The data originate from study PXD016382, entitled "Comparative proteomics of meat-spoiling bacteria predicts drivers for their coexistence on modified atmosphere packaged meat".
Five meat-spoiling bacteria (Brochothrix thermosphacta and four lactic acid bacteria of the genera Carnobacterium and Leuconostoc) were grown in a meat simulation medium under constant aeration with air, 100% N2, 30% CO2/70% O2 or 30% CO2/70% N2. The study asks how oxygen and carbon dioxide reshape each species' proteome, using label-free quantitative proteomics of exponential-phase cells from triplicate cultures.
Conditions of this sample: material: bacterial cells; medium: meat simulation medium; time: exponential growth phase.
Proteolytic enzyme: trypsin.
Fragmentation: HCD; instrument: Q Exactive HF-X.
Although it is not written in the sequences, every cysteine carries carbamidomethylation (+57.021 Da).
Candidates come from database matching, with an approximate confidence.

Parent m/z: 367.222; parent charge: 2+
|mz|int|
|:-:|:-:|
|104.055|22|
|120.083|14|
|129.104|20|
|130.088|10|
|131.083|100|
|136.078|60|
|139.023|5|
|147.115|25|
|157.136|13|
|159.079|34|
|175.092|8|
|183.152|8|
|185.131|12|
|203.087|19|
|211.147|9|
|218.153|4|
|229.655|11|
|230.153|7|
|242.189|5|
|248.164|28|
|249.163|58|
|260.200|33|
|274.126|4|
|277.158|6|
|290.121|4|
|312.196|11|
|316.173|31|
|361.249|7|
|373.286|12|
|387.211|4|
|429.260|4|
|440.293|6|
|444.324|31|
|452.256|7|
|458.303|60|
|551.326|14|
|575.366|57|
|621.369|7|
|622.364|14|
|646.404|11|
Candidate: SAMAILK (confidence 99%)
PTMs: none; Molecular formula: C32H60N8O9S; Monoisotopic mass: 732.4204 Da; Share of listed intensity explained: 58%
Ion assignments: 147.115 y1 | 260.200 y2 | 373.286 y3 | 444.324 y4 | 575.366 y5 | 646.404 y6 | 159.079 b2 | 290.121 b3 | 129.104 y1-H2O | 130.088 y1-NH3 | 242.189 y2-H2O | 131.083 a2 | 157.136 int(AI-CO) | 175.092 int(AM-CO) | 185.131 int(AI) | 203.087 int(AM) | 274.126 int(AMA) | 316.173 int(MAI) | 387.211 int(AMAI) | 429.260 int(MAIL) | 104.055 immonium M